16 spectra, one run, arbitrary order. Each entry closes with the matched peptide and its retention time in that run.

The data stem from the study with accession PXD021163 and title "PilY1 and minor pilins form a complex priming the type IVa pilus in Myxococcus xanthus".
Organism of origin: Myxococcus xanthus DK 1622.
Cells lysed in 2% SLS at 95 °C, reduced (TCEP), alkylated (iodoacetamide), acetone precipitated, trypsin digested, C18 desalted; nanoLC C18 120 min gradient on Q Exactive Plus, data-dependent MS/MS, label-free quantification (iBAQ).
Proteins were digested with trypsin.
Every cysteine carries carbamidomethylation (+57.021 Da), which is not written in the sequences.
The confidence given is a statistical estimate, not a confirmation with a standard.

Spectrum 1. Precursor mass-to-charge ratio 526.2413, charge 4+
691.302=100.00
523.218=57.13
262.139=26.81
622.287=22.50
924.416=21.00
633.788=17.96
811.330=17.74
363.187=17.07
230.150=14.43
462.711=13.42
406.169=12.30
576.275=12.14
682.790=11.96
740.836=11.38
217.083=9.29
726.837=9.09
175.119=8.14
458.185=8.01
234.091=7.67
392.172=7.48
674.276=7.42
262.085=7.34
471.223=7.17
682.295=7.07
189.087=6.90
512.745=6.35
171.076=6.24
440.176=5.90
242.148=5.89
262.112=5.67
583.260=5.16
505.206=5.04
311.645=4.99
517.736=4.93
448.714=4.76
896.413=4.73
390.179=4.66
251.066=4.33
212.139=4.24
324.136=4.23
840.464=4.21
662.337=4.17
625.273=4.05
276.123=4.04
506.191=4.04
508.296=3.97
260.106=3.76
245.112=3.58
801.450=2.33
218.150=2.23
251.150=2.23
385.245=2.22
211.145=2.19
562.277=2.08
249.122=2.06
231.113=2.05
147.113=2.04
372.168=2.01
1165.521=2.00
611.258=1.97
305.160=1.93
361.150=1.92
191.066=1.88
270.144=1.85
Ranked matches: {"SEADRDHLQVDDVVCTKD": 0.99}
Matched peaks:
691.302,b12²⁺
523.218,y4
262.139,y2
622.287,y5
924.416,b8
633.788,b11²⁺
811.330,b7
363.187,y3
230.150,internal-TK
462.711,b8²⁺
406.169,b7²⁺
576.275,b10²⁺
682.790,b12-NH3²⁺
740.836,b13²⁺
217.083,b2
458.185,internal-QVDD
234.091,internal-CT-CO
674.276,b6
262.085,internal-CT
682.295,b12-H2O²⁺
189.087,a2
242.148,internal-LQ
262.112,y4²⁺
505.206,y4-H2O
311.645,y5²⁺
517.736,b9-H2O²⁺
390.179,internal-CTK
212.139,internal-TK-H2O
625.273,b11-NH3²⁺
506.191,y4-NH3
260.106,internal-VC
245.112,y2-NH3
251.150,internal-HL
372.168,internal-CTK-H2O
RT (min): 21.9

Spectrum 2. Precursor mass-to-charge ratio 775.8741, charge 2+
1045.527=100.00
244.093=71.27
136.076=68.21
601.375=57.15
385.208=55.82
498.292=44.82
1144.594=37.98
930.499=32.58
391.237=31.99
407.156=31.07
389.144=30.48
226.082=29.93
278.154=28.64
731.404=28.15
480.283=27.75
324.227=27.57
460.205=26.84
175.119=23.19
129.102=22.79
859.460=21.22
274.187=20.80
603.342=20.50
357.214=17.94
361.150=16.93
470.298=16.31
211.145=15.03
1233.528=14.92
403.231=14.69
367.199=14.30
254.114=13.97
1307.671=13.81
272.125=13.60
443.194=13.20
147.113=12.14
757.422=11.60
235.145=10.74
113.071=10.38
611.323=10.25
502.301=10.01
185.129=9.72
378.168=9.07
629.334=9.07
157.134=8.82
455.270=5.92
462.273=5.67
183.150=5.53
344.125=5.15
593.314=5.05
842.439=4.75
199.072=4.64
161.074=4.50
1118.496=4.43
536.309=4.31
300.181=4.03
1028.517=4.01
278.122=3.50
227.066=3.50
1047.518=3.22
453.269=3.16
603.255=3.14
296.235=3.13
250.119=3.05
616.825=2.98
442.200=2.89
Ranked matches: {"ENYVDAQQTVEVR": 0.99}
Matched peaks:
1045.527,y9
244.093,b2
136.076,imm Y
1144.594,y10
930.499,y8
407.156,b3
389.144,b3-H2O
226.082,b2-H2O
731.404,y6
175.119,y1
859.460,y7
274.187,y2
603.342,y5
403.231,y3
1307.671,y11
502.301,y4
378.168,internal-YVD
842.439,y7-NH3
227.066,b2-NH3
RT (min): 23.4

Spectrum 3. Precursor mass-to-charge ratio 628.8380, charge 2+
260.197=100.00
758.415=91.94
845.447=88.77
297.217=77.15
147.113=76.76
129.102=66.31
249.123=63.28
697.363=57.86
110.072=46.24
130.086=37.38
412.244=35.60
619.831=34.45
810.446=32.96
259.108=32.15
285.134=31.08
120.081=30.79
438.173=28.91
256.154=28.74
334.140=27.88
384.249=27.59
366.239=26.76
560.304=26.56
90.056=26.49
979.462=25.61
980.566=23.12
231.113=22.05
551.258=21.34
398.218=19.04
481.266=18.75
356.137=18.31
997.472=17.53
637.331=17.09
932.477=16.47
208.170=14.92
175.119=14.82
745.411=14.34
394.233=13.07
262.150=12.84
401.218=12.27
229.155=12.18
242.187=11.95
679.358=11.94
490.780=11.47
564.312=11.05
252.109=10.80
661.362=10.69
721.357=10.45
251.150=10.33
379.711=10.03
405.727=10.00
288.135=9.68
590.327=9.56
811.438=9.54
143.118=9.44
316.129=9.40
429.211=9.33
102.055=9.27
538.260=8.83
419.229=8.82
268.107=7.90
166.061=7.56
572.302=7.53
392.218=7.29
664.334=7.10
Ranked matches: {"EFGLLHNADLK": 0.99}
Matched peaks:
260.197,y2
147.113,y1
129.102,y1-H2O
249.123,a2
697.363,b6
110.072,imm H
130.086,y1-NH3
619.831,parent-H2O²⁺
810.446,y7
259.108,b2-H2O
120.081,imm F
438.173,internal-HNAD
334.140,b3
560.304,b5
979.462,b9-H2O
997.472,b9
242.187,y2-H2O
679.358,b6-H2O
490.780,y9²⁺
564.312,y10²⁺
252.109,internal-HN
251.150,internal-LH
405.727,y7²⁺
316.129,b3-H2O
429.211,b4-H2O
102.055,a1
RT (min): 35.1

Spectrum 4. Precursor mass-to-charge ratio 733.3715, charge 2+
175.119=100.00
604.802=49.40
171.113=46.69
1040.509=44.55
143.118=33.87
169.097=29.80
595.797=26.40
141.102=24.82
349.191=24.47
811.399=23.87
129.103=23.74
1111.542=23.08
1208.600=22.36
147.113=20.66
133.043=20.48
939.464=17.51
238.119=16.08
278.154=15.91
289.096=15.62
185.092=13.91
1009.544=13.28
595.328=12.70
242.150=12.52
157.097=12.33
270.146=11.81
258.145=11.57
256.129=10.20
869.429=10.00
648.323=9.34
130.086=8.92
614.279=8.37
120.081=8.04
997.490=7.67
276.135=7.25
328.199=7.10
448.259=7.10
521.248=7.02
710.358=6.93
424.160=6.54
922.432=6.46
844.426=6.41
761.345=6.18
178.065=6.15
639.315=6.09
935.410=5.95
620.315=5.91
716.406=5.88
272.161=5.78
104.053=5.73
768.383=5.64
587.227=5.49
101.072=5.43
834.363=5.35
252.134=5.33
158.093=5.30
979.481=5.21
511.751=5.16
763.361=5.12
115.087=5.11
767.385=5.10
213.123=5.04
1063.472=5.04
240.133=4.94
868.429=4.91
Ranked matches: {"GLSPATQTDFVAMK": 0.99}
Matched peaks:
604.802,y11²⁺
171.113,b2
1040.509,y9
143.118,a2
169.097,internal-PA
595.797,y11-H2O²⁺
141.102,internal-PA-CO
349.191,y3
811.399,y7
129.103,y1-H2O
1111.542,y10
1208.600,y11
147.113,y1
939.464,y8
238.119,internal-SPA-H2O
278.154,y2
185.092,internal-SP
595.328,y5
157.097,internal-SP-CO
270.146,internal-PAT
258.145,b3
256.129,internal-SPA
648.323,y12²⁺
130.086,y1-NH3
614.279,internal-PATQTD
120.081,imm F
448.259,y4
710.358,y6
922.432,y8-NH3
639.315,y12-H2O²⁺
104.053,imm M
101.072,imm Q
252.134,internal-PAT-H2O
511.751,y9-H2O²⁺
240.133,b3-H2O
RT (min): 36.9

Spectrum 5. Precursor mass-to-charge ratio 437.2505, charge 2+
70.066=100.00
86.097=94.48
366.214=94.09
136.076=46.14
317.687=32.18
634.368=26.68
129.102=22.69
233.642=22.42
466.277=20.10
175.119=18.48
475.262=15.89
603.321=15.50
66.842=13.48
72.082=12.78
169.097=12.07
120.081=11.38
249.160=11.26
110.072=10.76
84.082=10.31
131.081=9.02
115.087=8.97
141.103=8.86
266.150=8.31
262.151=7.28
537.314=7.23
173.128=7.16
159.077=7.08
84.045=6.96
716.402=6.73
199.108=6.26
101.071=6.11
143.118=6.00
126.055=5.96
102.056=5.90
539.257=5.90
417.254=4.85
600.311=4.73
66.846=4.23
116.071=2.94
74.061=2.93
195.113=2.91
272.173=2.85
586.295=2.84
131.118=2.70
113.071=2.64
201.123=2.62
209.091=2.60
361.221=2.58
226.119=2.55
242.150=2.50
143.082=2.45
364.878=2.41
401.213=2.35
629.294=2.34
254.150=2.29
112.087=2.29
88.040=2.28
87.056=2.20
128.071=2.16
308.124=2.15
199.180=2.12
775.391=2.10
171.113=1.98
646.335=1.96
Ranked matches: {"AAPPAPPPR": 0.99}
Matched peaks:
70.066,imm P
366.214,y7²⁺
317.687,y6²⁺
634.368,y6
233.642,y4²⁺
466.277,y4
175.119,y1
169.097,internal-AP
115.087,a2
141.103,internal-AP-CO
266.150,internal-APP
537.314,y5
195.113,internal-PP
272.173,y2
143.082,b2
112.087,imm R-NH3
RT (min): 8.8

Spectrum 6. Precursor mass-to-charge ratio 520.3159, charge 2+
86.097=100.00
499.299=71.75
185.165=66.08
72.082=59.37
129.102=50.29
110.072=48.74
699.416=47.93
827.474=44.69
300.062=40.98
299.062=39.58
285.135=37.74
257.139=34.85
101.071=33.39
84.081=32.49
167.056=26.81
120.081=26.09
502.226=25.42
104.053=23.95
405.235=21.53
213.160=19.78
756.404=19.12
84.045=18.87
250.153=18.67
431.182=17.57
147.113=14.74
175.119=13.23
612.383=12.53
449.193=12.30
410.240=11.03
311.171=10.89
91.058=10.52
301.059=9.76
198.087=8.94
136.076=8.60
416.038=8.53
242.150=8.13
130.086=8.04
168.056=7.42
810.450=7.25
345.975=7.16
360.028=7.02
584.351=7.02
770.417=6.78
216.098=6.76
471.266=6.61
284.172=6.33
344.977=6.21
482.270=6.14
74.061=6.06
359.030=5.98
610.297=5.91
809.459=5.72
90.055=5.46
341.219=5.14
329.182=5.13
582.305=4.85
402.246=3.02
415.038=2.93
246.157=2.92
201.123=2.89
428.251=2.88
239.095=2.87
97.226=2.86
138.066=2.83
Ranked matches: {"VIQSLPGVAR": 0.99}
Matched peaks:
86.097,imm L/I
499.299,y5
185.165,a2
72.082,imm V
699.416,y7
827.474,y8
101.071,imm Q
405.235,y8-H2O²⁺
213.160,b2
84.045,imm Q-NH3
250.153,y5²⁺
175.119,y1
612.383,y6
410.240,b4-H2O
311.171,internal-IQS-H2O
198.087,internal-QS-H2O
242.150,internal-IQ
810.450,y8-NH3
216.098,internal-QS
482.270,y5-NH3
809.459,y8-H2O
341.219,b3
329.182,internal-IQS
402.246,y4
246.157,y2
201.123,internal-SL
428.251,b4
RT (min): 27.6

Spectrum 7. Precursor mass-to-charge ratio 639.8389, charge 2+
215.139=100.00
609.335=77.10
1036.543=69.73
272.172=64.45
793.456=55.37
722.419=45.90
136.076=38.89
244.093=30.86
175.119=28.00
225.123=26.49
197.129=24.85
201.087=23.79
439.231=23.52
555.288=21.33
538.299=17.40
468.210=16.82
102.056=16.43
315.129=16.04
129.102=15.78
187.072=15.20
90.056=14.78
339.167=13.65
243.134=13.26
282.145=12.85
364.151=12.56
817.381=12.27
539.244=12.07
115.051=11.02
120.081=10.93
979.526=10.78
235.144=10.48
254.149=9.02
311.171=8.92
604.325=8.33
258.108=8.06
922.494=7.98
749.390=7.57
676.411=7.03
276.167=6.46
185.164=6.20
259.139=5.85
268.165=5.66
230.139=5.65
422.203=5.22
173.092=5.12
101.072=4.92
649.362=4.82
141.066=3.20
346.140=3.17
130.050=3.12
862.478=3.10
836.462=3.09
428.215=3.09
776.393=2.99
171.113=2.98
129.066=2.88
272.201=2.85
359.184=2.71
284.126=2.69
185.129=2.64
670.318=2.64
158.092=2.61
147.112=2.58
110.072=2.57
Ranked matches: {"ELGGEAIAVYTR": 0.99}
Matched peaks:
215.139,a2
609.335,y5
1036.543,y10
793.456,y7
722.419,y6
136.076,imm Y
244.093,internal-GGE
175.119,y1
225.123,b2-H2O
439.231,y3
538.299,y4
468.210,b5-H2O
102.056,a1
315.129,internal-GGEA
187.072,internal-GE
339.167,b4-H2O
243.134,b2
282.145,b3-H2O
539.244,b6-H2O
115.051,internal-GG
979.526,y9
258.108,internal-GEA
922.494,y8
276.167,y2
259.139,y2-NH3
422.203,y3-NH3
171.113,internal-LG
185.129,internal-AI
158.092,y1-NH3
Likely co-fragmented peptide: EAYVFDPADPR/2 at m/z 640.30, with b2 201.087, y2 272.172, b3 364.151, y5 555.288, y6 670.318, y7 817.381
RT (min): 34.2

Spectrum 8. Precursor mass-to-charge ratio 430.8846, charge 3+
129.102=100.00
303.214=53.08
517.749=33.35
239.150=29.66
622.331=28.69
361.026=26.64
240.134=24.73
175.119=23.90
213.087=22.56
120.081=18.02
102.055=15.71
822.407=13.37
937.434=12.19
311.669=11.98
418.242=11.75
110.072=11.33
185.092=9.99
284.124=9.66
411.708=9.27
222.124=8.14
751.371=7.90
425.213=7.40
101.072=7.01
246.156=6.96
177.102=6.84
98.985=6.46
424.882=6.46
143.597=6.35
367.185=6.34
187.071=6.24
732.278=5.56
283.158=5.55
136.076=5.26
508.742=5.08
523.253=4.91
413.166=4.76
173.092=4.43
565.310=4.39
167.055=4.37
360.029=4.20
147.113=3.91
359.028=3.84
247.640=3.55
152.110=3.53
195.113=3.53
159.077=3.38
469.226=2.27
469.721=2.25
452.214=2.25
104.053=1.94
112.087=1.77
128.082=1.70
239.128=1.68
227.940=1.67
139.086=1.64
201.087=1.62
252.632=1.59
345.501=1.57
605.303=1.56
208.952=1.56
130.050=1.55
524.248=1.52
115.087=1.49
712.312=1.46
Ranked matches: {"QKPDAEGFDKR": 0.99}
Matched peaks:
303.214,y2
517.749,y9²⁺
239.150,b2-H2O
622.331,y5
240.134,b2-NH3
175.119,y1
213.087,internal-PD
120.081,b2-H2O²⁺
102.055,imm E
822.407,y7
937.434,y8
311.669,y5²⁺
418.242,y3
185.092,internal-PD-CO
284.124,internal-PDA
411.708,y7²⁺
751.371,y6
425.213,parent-NH3³⁺
101.072,a1
424.882,parent-H2O³⁺
143.597,y2-NH3²⁺
367.185,y6-H2O²⁺
187.071,internal-DA
283.158,y4²⁺
508.742,y9-H2O²⁺
523.253,b5-NH3
413.166,internal-PDAE
173.092,internal-AE-CO
565.310,y4
152.110,y2²⁺
159.077,internal-DA-CO
469.226,y8²⁺
452.214,b4-NH3
112.087,imm R-NH3
201.087,internal-AE
345.501,y9³⁺
605.303,y5-NH3
RT (min): 6.2

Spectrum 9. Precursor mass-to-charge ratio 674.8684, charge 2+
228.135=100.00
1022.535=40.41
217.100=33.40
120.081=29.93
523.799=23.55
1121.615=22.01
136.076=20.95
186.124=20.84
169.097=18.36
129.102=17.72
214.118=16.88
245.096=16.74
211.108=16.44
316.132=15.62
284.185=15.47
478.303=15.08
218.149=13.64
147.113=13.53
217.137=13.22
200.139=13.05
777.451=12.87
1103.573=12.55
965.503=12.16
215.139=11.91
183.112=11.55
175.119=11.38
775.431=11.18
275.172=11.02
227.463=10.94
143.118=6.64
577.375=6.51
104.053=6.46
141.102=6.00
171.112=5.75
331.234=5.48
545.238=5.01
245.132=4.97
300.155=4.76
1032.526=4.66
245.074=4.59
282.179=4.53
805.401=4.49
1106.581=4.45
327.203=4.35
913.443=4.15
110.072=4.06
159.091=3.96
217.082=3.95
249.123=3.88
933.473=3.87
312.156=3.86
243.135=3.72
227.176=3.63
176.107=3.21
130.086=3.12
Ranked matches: {"INVGGMAEVFIAK": 0.99}
Matched peaks:
228.135,b2
1022.535,y10
120.081,imm F
186.124,internal-NV-CO
129.102,y1-H2O
214.118,internal-NV
211.108,b2-NH3
478.303,y4
218.149,y2
147.113,y1
200.139,a2
777.451,y7
577.375,y5
104.053,imm M
331.234,y3
300.155,internal-AEV
327.203,b3
130.086,y1-NH3
RT (min): 53.8

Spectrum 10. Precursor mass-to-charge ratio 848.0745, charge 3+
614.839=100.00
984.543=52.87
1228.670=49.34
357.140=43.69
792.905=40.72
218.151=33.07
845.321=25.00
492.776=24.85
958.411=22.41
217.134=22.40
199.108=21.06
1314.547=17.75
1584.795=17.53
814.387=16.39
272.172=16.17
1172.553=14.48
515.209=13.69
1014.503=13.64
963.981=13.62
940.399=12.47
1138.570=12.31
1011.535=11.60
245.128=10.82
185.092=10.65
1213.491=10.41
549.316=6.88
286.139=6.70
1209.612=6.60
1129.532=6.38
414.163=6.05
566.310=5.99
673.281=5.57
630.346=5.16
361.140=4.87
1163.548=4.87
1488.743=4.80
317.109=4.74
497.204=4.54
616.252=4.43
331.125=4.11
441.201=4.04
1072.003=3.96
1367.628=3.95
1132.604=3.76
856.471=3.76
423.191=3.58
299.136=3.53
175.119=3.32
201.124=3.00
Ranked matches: {"TPSGGDTGGDLPSGDPFPTRPSVEAK": 0.98}
Matched peaks:
614.839,y11²⁺
984.543,y9
1228.670,y11
357.140,internal-PSGD
792.905,y15²⁺
218.151,y2
845.321,b10
492.776,y9²⁺
958.411,b11
217.134,internal-PF-CO
199.108,b2
1314.547,b15
1584.795,y15
814.387,y25³⁺
1172.553,y24²⁺
515.209,b6
1014.503,y20²⁺
963.981,y19²⁺
940.399,b11-H2O
245.128,internal-PF
185.092,internal-PS
286.139,b3
414.163,internal-PSGGD
566.310,y10²⁺
673.281,b8
630.346,y6
1163.548,y24-H2O²⁺
317.109,internal-SGGD
497.204,b6-H2O
616.252,b7
331.125,internal-GGDT
1072.003,y21²⁺
299.136,internal-PSGG
201.124,y2-NH3
RT (min): 32.6

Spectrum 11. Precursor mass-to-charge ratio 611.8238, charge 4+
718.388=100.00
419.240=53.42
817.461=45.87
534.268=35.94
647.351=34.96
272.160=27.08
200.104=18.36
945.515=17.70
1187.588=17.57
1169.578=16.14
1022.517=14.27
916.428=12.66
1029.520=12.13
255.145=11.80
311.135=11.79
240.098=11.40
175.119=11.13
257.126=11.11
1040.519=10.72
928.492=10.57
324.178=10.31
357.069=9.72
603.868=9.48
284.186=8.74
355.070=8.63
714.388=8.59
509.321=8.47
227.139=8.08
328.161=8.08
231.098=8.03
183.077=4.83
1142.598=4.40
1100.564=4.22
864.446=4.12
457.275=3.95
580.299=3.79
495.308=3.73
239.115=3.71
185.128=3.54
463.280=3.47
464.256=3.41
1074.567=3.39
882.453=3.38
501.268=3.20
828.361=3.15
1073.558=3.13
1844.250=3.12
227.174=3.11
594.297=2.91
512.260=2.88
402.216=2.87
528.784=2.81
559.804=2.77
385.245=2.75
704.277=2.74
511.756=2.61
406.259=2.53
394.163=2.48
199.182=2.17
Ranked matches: {"SAILVGHSMGSFIAQQVALDFPR": 0.99}
Matched peaks:
718.388,y6
419.240,y3
817.461,y7
534.268,y4
647.351,y5
272.160,b3
200.104,internal-AQ
945.515,y8
1187.588,b12
1169.578,b12-H2O
1022.517,b11-H2O
255.145,y2-NH3
175.119,y1
257.126,internal-QQ
1040.519,b11
928.492,y8-NH3
324.178,y5²⁺
328.161,internal-AQQ
185.128,internal-AI
464.256,y8-H2O²⁺
227.174,internal-IL
594.297,b12²⁺
512.260,b11-H2O²⁺ isotope
402.216,y3-NH3
385.245,b4
511.756,b11-H2O²⁺
199.182,internal-IL-CO
RT (min): 63.9

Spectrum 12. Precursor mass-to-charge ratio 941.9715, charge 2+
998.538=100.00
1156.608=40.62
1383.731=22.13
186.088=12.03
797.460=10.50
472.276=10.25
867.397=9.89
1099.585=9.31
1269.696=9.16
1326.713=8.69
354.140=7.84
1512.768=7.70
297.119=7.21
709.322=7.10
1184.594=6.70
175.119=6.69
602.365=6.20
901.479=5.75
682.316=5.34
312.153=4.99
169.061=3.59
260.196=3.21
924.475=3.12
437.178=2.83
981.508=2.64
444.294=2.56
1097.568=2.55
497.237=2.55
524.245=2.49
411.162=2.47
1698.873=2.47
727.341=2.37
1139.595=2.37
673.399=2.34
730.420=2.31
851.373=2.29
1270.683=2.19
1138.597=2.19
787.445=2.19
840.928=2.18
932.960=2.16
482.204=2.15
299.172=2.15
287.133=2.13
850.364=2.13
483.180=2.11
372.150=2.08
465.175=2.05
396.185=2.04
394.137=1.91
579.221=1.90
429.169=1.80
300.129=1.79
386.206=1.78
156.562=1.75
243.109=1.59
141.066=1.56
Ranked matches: {"GQGGAEGGLGTPGGGGAGTGVLR": 0.99}
Matched peaks:
998.538,y12
1156.608,y14
1383.731,y17
186.088,b2
867.397,b11-H2O
1099.585,y13
1269.696,y15
1326.713,y16
354.140,b5-NH3
1512.768,y18
709.322,b9-H2O
175.119,y1
602.365,y6
901.479,y11
169.061,b2-NH3
981.508,y12-NH3
444.294,y4
727.341,b9
1139.595,y14-H2O isotope
673.399,y7
730.420,y8
1138.597,y14-H2O
787.445,y9
840.928,y21-NH3²⁺
932.960,parent-H2O²⁺
482.204,b6-H2O
287.133,internal-GAGT
483.180,b6-NH3
300.129,b4
243.109,b3
RT (min): 27.1

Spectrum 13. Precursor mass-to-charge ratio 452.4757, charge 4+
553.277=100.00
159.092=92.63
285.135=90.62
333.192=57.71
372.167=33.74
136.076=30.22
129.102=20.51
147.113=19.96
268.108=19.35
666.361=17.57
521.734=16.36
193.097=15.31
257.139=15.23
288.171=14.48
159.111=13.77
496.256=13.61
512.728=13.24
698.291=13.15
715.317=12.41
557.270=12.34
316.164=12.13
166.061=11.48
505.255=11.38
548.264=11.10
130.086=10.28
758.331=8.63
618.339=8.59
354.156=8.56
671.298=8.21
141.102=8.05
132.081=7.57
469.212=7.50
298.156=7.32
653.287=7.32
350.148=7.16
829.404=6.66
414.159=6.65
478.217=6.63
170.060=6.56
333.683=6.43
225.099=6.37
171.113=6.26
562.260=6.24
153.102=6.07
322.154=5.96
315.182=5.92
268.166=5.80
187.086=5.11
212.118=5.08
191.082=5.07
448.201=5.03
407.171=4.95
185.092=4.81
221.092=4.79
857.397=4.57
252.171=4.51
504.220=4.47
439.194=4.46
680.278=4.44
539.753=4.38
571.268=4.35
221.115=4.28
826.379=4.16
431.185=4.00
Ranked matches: {"FHSPNDKESVLGYWK": 0.99}
Matched peaks:
553.277,y4
159.092,imm W
285.135,b2
333.192,y2
372.167,b3
136.076,imm Y
129.102,y1-H2O
147.113,y1
666.361,y5
521.734,b9²⁺
193.097,internal-GY-CO
257.139,a2
496.256,y3
512.728,b9-H2O²⁺
698.291,b6
316.164,y2-NH3
130.086,y1-NH3
354.156,b3-H2O
671.298,internal-PNDKES
350.148,internal-YW
414.159,internal-SPND
478.217,b8²⁺
333.683,y5²⁺
225.099,internal-HS
171.113,internal-LG
562.260,b10-H2O²⁺
322.154,internal-HSP
315.182,y2-H2O
407.171,internal-GYW
185.092,internal-SP
221.092,internal-GY
680.278,b6-H2O
571.268,b10²⁺
826.379,b7
RT (min): 32.5

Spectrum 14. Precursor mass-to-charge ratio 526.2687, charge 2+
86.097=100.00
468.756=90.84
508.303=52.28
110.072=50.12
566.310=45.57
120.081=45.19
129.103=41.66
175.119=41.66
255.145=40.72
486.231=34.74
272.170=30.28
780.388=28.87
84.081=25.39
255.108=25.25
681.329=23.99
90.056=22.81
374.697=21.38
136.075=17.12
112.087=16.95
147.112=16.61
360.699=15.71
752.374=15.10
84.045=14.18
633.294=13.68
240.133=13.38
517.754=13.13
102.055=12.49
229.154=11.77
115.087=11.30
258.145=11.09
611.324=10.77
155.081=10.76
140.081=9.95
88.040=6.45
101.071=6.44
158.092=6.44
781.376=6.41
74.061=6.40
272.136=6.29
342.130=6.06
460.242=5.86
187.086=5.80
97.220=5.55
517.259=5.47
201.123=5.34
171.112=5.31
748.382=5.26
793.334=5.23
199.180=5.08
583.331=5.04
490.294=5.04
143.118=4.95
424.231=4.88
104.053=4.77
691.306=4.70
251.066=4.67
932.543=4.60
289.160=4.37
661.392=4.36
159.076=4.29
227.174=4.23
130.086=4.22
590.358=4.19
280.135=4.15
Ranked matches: {"DRVDFFPR": 0.99}
Matched peaks:
468.756,y7²⁺
566.310,y4
120.081,imm F
175.119,y1
255.145,y2-NH3
486.231,b4
272.170,y2
255.108,b2-NH3
681.329,y5
112.087,imm R-NH3
633.294,b5
517.754,parent-NH3²⁺
88.040,a1
158.092,y1-NH3
272.136,b2
460.242,y7-NH3²⁺
RT (min): 31.4

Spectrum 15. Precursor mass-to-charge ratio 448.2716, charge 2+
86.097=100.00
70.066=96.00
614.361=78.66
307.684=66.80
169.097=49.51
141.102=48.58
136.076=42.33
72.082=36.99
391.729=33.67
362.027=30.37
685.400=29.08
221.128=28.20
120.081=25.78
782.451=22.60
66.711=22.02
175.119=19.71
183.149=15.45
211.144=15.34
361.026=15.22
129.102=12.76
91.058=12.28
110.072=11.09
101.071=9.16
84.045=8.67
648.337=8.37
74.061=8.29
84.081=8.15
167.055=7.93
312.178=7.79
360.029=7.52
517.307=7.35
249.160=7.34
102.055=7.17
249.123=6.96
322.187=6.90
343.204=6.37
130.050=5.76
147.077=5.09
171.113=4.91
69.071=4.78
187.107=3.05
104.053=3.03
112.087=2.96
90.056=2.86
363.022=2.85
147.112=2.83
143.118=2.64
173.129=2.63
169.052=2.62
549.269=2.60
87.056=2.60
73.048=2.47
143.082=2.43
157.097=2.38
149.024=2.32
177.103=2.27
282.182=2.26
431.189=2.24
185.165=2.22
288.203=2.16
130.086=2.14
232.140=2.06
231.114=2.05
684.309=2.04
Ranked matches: {"IPAPTQLR": 0.99}
Matched peaks:
86.097,imm L/I
70.066,imm P
614.361,y5
307.684,y5²⁺
169.097,internal-PA
141.102,internal-PA-CO
391.729,y7²⁺
685.400,y6
782.451,y7
175.119,y1
183.149,a2
211.144,b2
101.071,imm Q
84.045,imm Q-NH3
74.061,imm T
517.307,y4
343.204,y6²⁺
112.087,imm R-NH3
282.182,b3
288.203,y2
RT (min): 22.5

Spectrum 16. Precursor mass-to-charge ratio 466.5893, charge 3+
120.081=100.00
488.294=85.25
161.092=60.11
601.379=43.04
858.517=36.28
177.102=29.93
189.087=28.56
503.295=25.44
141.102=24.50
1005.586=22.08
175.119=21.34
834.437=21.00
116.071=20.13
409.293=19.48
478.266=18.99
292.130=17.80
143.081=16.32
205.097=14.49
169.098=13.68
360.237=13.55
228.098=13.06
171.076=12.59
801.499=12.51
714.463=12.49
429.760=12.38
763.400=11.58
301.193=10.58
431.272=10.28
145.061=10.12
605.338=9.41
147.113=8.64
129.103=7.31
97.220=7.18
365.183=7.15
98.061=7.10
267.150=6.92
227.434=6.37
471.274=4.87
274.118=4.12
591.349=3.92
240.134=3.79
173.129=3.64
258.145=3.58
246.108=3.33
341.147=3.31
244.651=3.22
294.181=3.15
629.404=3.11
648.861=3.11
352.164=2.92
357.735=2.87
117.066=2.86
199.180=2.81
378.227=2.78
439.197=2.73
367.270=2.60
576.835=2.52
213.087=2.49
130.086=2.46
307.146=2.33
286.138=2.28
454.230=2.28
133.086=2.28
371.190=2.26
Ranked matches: {"TSGFFGSLLGAGKR": 0.99}
Matched peaks:
120.081,imm F
488.294,y5
161.092,a2
601.379,y6
858.517,y9
177.102,internal-GF-CO
189.087,b2
503.295,y10²⁺
1005.586,y10
175.119,y1
292.130,internal-SGF
205.097,internal-GF
360.237,y3
228.098,b3-H2O
171.076,b2-H2O
801.499,y8
714.463,y7
429.760,y9²⁺
301.193,y6²⁺
431.272,y4
145.061,internal-SG
605.338,y12²⁺
471.274,y5-NH3
274.118,internal-SGF-H2O
240.134,internal-GSL-H2O
258.145,internal-GSL
246.108,b3
244.651,y5²⁺
648.861,y13²⁺
352.164,internal-GFF
357.735,y7²⁺
117.066,internal-SG-CO
439.197,internal-SGFF
576.835,y11²⁺
RT (min): 46.3